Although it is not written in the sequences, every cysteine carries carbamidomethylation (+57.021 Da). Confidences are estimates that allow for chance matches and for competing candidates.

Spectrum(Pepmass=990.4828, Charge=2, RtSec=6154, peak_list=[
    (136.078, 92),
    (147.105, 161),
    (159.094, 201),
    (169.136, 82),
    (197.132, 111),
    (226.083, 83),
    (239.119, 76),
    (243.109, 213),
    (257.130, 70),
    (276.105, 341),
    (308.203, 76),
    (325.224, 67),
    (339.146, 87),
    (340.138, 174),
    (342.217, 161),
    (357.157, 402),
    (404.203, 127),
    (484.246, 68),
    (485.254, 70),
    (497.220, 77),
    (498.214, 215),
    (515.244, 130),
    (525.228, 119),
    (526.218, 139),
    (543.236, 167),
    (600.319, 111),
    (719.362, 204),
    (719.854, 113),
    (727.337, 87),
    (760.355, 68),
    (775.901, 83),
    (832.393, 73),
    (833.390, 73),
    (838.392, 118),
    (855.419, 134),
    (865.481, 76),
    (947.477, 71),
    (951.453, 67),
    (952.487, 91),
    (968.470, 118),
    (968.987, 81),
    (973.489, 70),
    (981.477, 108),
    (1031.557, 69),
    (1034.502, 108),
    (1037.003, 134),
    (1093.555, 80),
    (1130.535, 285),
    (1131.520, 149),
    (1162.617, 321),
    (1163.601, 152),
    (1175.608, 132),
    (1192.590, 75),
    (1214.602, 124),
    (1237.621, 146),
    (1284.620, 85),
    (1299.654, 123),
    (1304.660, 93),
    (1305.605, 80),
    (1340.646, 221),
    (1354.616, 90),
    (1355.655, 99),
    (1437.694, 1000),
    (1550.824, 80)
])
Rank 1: QNNWPPLPSWCPVKPC
Reliability: confident
Modifications: only the fixed ones; Molecular formula: C90H130N24O23S2; Calculated mass: 1978.9182 Da; Mass error: +16.6 ppm; Share of listed intensity explained: 50%; Bond coverage: 11 of 15; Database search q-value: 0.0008; Observed mass: 1978.951 Da; Specificity: one end was not made by the enzyme; Order taken from the database: Q1-N2, P6-L7, P12-V13, P15-C16
Fragment ions:
  159.09 W immonium
  169.14 internal-PV-CO
  197.13 internal-PV
  226.08 b2-NH3
  243.11 b2
  276.11 y2
  325.22 internal-PVK
  339.15 b3-H2O
  357.16 b3
  404.20 y3
  485.25 y4-H2O
  525.23 b4-H2O
  526.22 b4-NH3
  543.24 b4
  600.32 y5
  719.36 y12^2
  760.36 y6
  833.39 b7-NH3
  947.48 b8
  981.48 parent-H2O^2
  1034.50 b9
  1130.54 y9
  1340.65 y11
  1437.69 y12

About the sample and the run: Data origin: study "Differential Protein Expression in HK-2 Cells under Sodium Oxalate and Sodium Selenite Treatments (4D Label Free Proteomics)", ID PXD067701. This sample is of Homo sapiens origin. Sample conditions: strain: HK-2; material: cells; treatment: sodium oxalate. The digesting enzyme was trypsin. The mass spectrometer used was Q Exactive, with HCD as the fragmentation method.